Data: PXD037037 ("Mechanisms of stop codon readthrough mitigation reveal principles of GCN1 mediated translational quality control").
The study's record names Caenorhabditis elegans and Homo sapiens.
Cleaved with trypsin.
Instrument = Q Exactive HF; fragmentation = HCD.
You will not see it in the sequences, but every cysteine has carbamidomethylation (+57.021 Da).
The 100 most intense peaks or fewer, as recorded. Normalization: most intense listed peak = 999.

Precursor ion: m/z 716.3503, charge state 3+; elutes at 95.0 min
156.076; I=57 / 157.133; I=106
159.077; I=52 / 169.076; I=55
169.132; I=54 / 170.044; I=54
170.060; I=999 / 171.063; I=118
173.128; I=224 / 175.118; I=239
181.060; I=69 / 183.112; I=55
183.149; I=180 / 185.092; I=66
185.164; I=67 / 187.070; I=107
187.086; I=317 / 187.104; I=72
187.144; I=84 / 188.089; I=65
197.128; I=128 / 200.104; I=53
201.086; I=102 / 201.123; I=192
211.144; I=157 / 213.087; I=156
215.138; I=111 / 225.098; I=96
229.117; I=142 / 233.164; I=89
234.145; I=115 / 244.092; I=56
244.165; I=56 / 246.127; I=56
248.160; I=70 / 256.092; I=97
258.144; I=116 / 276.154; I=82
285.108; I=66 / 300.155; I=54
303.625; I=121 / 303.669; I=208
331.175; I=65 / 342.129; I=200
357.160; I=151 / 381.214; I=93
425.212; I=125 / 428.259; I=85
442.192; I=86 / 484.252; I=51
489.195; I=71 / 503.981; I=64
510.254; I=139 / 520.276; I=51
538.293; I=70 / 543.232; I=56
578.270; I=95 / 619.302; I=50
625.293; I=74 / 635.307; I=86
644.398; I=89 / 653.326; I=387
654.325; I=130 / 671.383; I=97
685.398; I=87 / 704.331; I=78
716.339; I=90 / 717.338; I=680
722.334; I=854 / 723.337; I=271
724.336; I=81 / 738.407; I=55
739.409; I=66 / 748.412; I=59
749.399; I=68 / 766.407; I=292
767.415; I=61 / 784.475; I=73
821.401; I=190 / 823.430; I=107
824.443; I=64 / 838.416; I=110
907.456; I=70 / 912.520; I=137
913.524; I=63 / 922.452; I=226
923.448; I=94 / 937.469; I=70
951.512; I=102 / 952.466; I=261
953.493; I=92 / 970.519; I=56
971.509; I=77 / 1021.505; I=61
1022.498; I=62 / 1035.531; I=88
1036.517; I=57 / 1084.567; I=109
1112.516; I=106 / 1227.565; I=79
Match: HSTVLDIGECLTVPDEFSK
Probability: 99%
Not ruled out: none in contention
Modifications: only the fixed ones | Monoisotopic mass: 2146.0252 Da | Bond coverage: 14 of 18 | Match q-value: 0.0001 | Protein: Mitochondrial adenyl nucleotide antiporter SLC25A23 (SLC25A23, Q9BV35) | Residues: 159-177
Ion assignments: y2 (234.145) | y3 (381.214) | y4 (510.254) | y6 (722.334) | y7 (821.401) | y8 (922.452) | y9 (1035.531) | b2 (225.098) | b4 (425.212) | b5 (538.293) | b6 (653.326) | b7 (766.407) | b8 (823.430) | b9 (952.466) | b10 (1112.516) | y6-H2O (704.331) | b6-H2O (635.307) | int(IGE) (300.155) | int(PDE) (342.129) | int(PDEF) (489.195) | b6 isotope (654.325) | y6 isotope (723.337) | y6 2nd isotope (724.336) | b7 isotope (767.415) | y8 isotope (923.448)